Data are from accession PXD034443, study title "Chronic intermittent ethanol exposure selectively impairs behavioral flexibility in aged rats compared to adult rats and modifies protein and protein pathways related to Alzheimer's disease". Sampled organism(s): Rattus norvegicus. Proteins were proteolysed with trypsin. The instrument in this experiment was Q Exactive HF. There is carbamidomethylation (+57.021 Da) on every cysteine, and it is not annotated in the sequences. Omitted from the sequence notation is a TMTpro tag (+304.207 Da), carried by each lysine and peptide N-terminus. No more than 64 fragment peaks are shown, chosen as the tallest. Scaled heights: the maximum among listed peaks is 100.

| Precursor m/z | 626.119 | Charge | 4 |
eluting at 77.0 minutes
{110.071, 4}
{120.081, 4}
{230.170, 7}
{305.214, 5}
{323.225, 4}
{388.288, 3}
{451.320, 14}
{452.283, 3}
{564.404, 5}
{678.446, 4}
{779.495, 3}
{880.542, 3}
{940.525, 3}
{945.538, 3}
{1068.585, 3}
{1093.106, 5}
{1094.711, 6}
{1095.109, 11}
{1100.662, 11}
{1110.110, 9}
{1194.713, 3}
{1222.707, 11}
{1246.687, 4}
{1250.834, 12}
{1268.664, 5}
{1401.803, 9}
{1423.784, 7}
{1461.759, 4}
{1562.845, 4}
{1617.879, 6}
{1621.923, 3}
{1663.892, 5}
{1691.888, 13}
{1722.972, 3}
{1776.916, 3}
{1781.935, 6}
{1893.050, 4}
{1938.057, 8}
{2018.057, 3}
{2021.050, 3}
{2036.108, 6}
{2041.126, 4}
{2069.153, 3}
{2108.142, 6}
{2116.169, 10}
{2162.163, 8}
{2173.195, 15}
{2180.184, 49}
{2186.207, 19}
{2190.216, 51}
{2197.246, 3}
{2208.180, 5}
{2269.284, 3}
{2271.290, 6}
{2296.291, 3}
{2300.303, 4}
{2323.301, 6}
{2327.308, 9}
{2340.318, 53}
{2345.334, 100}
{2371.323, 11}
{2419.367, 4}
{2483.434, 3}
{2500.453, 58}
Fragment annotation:
- 451.320: y1 +K
- 564.404: y2 +L
- 678.446: y3 +N
- 779.495: y4 +T
- 880.542: y5 +T
- 1617.879: y12
- 452.283: b1 +F
- 1423.784: b7
- 1621.923: b9 +VV
- 1722.972: b10 +T
- 1938.057: b12 +TN
- 120.081: imm F
- 305.214: intact tag
Interpretation: FKGPFTDVVTTNLK with a sodium ion in place of a proton (+21.982 Da) (unlocalised) (prob. 40%)
Observed mass: 2500.447 Da